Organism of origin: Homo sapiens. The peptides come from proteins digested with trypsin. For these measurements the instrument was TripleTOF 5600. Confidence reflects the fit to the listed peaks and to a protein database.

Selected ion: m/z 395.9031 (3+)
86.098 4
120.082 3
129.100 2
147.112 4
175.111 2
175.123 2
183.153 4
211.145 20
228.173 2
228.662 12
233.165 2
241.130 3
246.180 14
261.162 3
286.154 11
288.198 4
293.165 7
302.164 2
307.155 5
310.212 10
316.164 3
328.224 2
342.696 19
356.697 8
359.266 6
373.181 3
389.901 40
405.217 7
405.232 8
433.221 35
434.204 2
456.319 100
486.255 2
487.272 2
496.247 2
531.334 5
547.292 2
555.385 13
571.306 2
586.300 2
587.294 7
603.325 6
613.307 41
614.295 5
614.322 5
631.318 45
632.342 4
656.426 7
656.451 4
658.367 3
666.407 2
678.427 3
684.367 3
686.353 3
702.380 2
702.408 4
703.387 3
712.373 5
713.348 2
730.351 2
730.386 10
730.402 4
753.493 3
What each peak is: y1 +K (147.112) | y2 +V (246.180) | y3 +L (359.266) | y4 +P (456.319) | y4^2 (228.662) | y5 +V (555.385) | y6 +T (656.426) | y7 +P (753.493) | b2 +RE (286.154) | b3 +F (433.221) | b5 +PT (631.318) | b5^2 (316.164) | b6 +V (730.386) | b5-H2O (613.307) | b5-NH3 (614.295) | b5-H2O^2 (307.155) | b6-H2O (712.373) | b6-NH3 (713.348) | b6-H2O^2 (356.697) | a3 (405.217) | a5 (603.325) | p-H2O^3 (389.901) | PL internal (211.145) | VPL internal (310.212) | immonium L/I (86.098) | immonium F (120.082)
Hits:
* REFPTVPLVK	99%
Chemical formula: C56H92N14O14 | Calculated mass: 1184.6917 Da | Mass error: -3.6 ppm | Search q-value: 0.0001 | Precursor neutral mass: 1184.687 Da | Order not fixed by the main ion series: R1-E2